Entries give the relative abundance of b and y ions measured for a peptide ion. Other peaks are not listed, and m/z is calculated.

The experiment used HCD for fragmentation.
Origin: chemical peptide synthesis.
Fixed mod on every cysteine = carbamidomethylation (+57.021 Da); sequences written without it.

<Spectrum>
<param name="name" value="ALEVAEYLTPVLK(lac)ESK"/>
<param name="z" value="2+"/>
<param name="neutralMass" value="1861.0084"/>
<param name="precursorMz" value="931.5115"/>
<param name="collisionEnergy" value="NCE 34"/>
<moz>147.113 185.128 234.145 314.171 363.187 413.239 484.277 563.304 613.319 676.388 776.383 872.509 889.467 973.556 1086.641 1249.704 1378.746 1449.784</moz>
<relInt>14.9 82.9 12.2 64.9 6.3 16.0 8.2 42.7 8.9 41.9 5.6 100.0 19.1 54.2 26.1 24.5 15.6 18.7</relInt>
<ion>"y1" "b2" "y2" "b3" "y3" "b4" "b5" "y4" "b6" "y5" "b7" "y7" "b8" "y8" "y9" "y10" "y11" "y12"</ion>
</Spectrum>

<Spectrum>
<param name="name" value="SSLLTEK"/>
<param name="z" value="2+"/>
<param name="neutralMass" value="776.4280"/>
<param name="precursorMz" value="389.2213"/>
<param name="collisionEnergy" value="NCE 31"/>
<moz>147.113 175.071 245.647 276.155 288.155 302.189 345.705 377.203 401.239 490.287 502.287 603.371 690.403</moz>
<relInt>47.5 52.7 1.9 24.0 10.4 9.0 2.8 71.4 1.7 89.1 0.6 100.0 37.5</relInt>
<ion>"y1" "b2" "y4^2" "y2" "b3" "y5^2" "y6^2" "y3" "b4" "y4" "b5" "y5" "y6"</ion>
</Spectrum>

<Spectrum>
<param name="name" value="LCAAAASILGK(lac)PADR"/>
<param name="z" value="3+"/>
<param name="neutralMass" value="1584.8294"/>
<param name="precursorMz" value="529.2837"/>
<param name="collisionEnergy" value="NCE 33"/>
<moz>175.119 181.095 229.622 290.146 329.680 361.183 414.732 416.196 458.236 658.352 715.373 828.457 941.541 1028.573</moz>
<relInt>24.1 1.4 6.9 3.1 3.9 3.4 2.2 1.1 69.7 10.4 100.0 32.1 1.7 2.2</relInt>
<ion>"y1" "y3^2" "y4^2" "y2" "y5^2" "y3" "y7^2" "b4" "y4" "y5" "y6" "y7" "y8" "y9"</ion>
</Spectrum>

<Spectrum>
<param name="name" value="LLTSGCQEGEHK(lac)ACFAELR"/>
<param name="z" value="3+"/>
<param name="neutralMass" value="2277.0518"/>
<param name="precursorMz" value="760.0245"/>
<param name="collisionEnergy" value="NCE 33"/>
<moz>175.119 227.175 288.203 328.223 417.246 488.283 635.351 760.366 795.382 823.883 1075.472 1389.658</moz>
<relInt>71.1 100.0 70.6 22.5 13.9 21.0 29.0 7.6 15.2 72.1 28.2 14.6</relInt>
<ion>"y1" "b2" "y2" "b3" "y3" "y4" "y5" "b7" "y6" "y13^2" "b10" "y11"</ion>
</Spectrum>

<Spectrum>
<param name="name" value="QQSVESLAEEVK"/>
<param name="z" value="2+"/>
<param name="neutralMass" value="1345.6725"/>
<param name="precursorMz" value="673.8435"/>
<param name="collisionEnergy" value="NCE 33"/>
<moz>147.113 246.181 257.124 504.266 575.304 688.388 775.420 904.462 1090.563</moz>
<relInt>100.0 15.7 10.3 14.1 22.2 14.9 26.2 43.8 27.0</relInt>
<ion>"y1" "y2" "b2" "y4" "y5" "y6" "y7" "y8" "y10"</ion>
</Spectrum>

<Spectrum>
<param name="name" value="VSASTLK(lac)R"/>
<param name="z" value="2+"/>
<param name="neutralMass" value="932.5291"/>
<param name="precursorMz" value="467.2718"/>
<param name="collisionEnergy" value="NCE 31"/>
<moz>175.119 187.108 258.145 338.703 345.177 375.235 417.738 488.319 559.309 589.367 676.399 747.436 759.425 834.468</moz>
<relInt>100.0 56.4 9.5 6.5 3.2 9.4 0.5 16.7 0.4 58.7 81.0 98.9 0.2 99.6</relInt>
<ion>"y1" "b2" "b3" "y5^2" "b4" "y2" "y7^2" "y3" "b6" "y4" "y5" "y6" "b7" "y7"</ion>
</Spectrum>

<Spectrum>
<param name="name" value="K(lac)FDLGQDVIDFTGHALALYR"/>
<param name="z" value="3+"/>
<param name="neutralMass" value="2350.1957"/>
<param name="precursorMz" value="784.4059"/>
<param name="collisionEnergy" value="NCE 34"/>
<moz>175.119 348.192 463.219 706.425 900.505 1001.553 1263.648 1376.732</moz>
<relInt>100.0 37.5 70.8 30.6 42.4 31.2 44.0 41.8</relInt>
<ion>"y1" "b2" "b3" "y6" "y8" "y9" "y11" "y12"</ion>
</Spectrum>

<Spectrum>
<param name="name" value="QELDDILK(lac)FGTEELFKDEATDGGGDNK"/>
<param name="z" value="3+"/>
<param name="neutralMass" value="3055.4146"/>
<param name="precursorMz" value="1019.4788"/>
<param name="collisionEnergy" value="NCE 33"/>
<moz>147.113 258.108 261.156 371.193 433.204 486.219 547.247 662.274 677.299 763.322 834.359 941.919 963.401 1015.453 1078.428 1115.511 1206.523 1353.592 1882.830</moz>
<relInt>96.9 47.3 37.2 100.0 60.7 14.2 50.1 22.1 21.7 35.6 15.1 22.1 19.3 49.7 40.3 25.6 39.6 35.1 19.7</relInt>
<ion>"y1" "b2" "y2" "b3" "y4" "b4" "y6" "y7" "y13^2" "y8" "y9" "y18^2" "y10" "y19^2" "y11" "y20^2" "y12" "y13" "y18"</ion>
</Spectrum>

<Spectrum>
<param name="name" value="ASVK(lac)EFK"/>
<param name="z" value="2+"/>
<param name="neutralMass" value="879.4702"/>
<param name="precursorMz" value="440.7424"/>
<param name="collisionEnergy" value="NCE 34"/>
<moz>147.113 159.076 258.145 294.181 312.174 361.708 423.224 458.261 623.340 722.408 809.440</moz>
<relInt>87.4 72.9 54.3 36.7 3.8 5.5 11.2 2.6 59.2 100.0 18.9</relInt>
<ion>"y1" "b2" "b3" "y2" "y4^2" "y5^2" "y3" "b4" "y4" "y5" "y6"</ion>
</Spectrum>

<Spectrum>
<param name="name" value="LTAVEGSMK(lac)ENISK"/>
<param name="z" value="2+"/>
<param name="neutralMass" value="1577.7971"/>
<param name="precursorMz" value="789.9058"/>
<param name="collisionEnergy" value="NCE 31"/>
<moz>147.113 215.139 234.145 286.176 347.229 385.245 461.272 495.252 514.287 590.314 597.787 647.321 921.471 989.497 1008.503 1065.525 1118.540 1194.567 1232.583 1293.635 1364.673</moz>
<relInt>33.0 63.1 43.4 59.2 15.3 22.7 25.8 1.6 16.6 26.4 10.2 5.6 10.2 5.5 25.3 100.0 1.1 70.9 1.5 38.0 31.5</relInt>
<ion>"y1" "b2" "y2" "b3" "y3" "b4" "y4" "b9^2" "b5" "y5" "y10^2" "y11^2" "y7" "b9" "y8" "y9" "b10" "y10" "b11" "y11" "y12"</ion>
</Spectrum>

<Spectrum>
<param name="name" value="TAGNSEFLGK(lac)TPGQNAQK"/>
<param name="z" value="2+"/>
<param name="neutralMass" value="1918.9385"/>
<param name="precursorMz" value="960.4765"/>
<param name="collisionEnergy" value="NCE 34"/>
<moz>147.113 173.092 230.114 275.171 344.156 346.208 431.188 460.251 560.231 588.310 645.331 707.299 742.384 820.384 843.432 1043.548 1100.569 1213.654 1360.722 1489.765</moz>
<relInt>4.1 7.9 3.9 3.2 4.6 6.0 2.8 11.4 2.0 4.0 7.4 2.4 100.0 1.9 36.7 6.8 42.5 19.5 9.0 3.8</relInt>
<ion>"y1" "b2" "b3" "y2" "b4" "y3" "b5" "y4" "b6" "y5" "y6" "b7" "y7" "b8" "y8" "y9" "y10" "y11" "y12" "y13"</ion>
</Spectrum>